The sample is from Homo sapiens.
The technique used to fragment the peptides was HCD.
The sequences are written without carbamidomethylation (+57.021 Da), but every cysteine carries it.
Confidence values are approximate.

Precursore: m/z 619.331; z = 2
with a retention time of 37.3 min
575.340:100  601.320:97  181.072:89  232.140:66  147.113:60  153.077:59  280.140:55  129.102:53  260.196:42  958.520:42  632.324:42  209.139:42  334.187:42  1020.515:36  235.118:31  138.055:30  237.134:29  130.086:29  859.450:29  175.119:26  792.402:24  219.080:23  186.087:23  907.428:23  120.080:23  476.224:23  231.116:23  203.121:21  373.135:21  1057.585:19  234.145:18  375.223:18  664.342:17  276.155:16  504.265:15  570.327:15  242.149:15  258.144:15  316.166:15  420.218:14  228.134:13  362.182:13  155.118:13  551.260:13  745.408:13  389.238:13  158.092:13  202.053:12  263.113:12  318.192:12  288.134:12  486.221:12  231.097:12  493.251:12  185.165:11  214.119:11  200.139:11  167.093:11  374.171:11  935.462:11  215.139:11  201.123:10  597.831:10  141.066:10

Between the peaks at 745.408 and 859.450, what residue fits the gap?
Delta = 114.042; match: asparagine (N) (residue mass 114.043).

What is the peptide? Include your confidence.
[+43.0058]-HVVNIGAEDLK
Reliability: 0.99

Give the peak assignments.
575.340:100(?)  601.320:97(?)  181.072:89(b1)  232.140:66(?)  147.113:60(y1)  153.077:59(a1)  280.140:55(b2)  129.102:53(y1-H2O)  260.196:42(y2)  958.520:42(y9)  632.324:42(y6)  209.139:42(?)  334.187:42(?)  1020.515:36(?)  235.118:31(?)  138.055:30(?)  237.134:29(?)  130.086:29(y1-NH3)  859.450:29(y8)  175.119:26(?)  792.402:24(?)  219.080:23(?)  186.087:23(?)  907.428:23(?)  120.080:23(?)  476.224:23(b4-NH3)  231.116:23(?)  203.121:21(?)  373.135:21(int GAED)  1057.585:19(y10)  234.145:18(?)  375.223:18(y3)  664.342:17(?)  276.155:16(?)  504.265:15(y4)  570.327:15(?)  242.149:15(int IGA)  258.144:15(?)  316.166:15(?)  420.218:14(?)  228.134:13(?)  362.182:13(?)  155.118:13(?)  551.260:13(?)  745.408:13(y7)  389.238:13(?)  158.092:13(?)  202.053:12(?)  263.113:12(?)  318.192:12(?)  288.134:12(?)  486.221:12(?)  231.097:12(?)  493.251:12(b4)  185.165:11(?)  214.119:11(?)  200.139:11(?)  167.093:11(?)  374.171:11(?)  935.462:11(?)  215.139:11(?)  201.123:10(?)  597.831:10(?)  141.066:10(?)